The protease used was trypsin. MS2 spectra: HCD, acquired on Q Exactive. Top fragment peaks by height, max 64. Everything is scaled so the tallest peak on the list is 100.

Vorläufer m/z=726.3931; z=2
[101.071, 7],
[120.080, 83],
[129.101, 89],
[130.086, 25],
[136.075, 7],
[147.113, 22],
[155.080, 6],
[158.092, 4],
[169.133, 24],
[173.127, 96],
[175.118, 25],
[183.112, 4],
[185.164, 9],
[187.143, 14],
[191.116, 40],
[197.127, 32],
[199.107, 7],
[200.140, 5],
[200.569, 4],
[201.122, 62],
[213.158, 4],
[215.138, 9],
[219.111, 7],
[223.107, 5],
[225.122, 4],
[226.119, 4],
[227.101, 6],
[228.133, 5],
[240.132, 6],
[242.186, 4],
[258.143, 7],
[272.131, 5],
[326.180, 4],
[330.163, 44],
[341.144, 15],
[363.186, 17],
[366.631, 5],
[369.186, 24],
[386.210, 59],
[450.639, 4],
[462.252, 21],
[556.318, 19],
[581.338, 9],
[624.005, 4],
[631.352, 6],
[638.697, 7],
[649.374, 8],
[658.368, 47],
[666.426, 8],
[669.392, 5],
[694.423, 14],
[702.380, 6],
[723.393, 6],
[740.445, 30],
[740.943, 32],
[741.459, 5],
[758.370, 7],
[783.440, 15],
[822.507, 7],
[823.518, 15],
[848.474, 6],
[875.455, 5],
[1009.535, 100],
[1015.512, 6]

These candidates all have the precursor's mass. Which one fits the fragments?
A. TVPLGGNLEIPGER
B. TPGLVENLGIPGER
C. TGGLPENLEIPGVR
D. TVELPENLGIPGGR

D
Matches (b and y ions) = 2 for A, 2 for B, 1 for C and 8 for D.

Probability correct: 0.99
Peaks accounted for: y10 1009.535, a2 173.127, b2 201.122, y4 386.210, b3 330.163, y1 175.118, y4-NH3 369.186, y6 556.318, y8 783.440, PEN internal 341.144, y7 669.392, y3-NH3 272.131, y1-NH3 158.092, b2-H2O 183.112